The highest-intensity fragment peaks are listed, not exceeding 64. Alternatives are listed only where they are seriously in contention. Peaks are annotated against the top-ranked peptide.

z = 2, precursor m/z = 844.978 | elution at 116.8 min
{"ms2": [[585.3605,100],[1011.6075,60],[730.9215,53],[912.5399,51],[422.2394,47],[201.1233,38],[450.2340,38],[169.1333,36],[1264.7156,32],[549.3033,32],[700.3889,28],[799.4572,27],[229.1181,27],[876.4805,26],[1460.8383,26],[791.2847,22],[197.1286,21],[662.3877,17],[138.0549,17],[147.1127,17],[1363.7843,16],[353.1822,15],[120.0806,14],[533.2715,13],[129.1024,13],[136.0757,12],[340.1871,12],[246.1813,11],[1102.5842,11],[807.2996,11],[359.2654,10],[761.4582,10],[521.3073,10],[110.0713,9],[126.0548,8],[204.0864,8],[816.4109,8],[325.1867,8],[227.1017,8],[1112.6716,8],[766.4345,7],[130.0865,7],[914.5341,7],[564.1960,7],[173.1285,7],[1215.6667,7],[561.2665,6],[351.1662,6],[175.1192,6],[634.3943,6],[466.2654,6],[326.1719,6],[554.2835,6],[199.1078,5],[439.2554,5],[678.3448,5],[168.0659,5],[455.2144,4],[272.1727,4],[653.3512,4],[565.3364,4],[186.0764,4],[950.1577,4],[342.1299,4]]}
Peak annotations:
147.11,y1
246.18,y2
359.27,y3
585.36,y5
700.39,y6
799.46,y7
912.54,y8
1011.61,y9
1264.72,y12
1363.78,y13
1460.84,y14
730.92,y14^2
229.12,b2
326.17,b3
678.34,b7
129.10,y1-H2O
130.09,y1-NH3
561.27,b6-H2O
201.12,a2
169.13,internal PV-CO
197.13,internal PV
199.11,internal EP-CO
227.10,internal EP
340.19,internal PEL
342.13,internal DPE
351.17,internal PVD[Dehydrated]G
353.18,internal VD[Dehydrated]GV
439.26,internal PELV
450.23,internal PVD[Dehydrated]GV
455.21,internal DPEL
549.30,internal PVD[Dehydrated]GVV
Proposed sequence: VEPVD[Dehydrated]GVVLVDPELVK (very likely, 85%); else another sequence or form (long shot, 15%)
From protein: S-arrestin (SAG, P08168) | Protein positions: 38-53 | Protein's organism: Bos taurus | Neutral mass: 1687.941 Da

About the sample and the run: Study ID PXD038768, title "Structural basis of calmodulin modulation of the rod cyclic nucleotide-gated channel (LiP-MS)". The sample comes from Bos taurus. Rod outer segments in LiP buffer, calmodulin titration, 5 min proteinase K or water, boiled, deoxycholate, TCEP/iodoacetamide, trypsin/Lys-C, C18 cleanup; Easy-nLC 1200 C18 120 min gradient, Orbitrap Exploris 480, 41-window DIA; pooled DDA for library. Sample conditions: material: rod outer segment membranes. Proteins were digested with trypsin. For these measurements the instrument was Orbitrap Exploris 480 and fragmentation was done by HCD.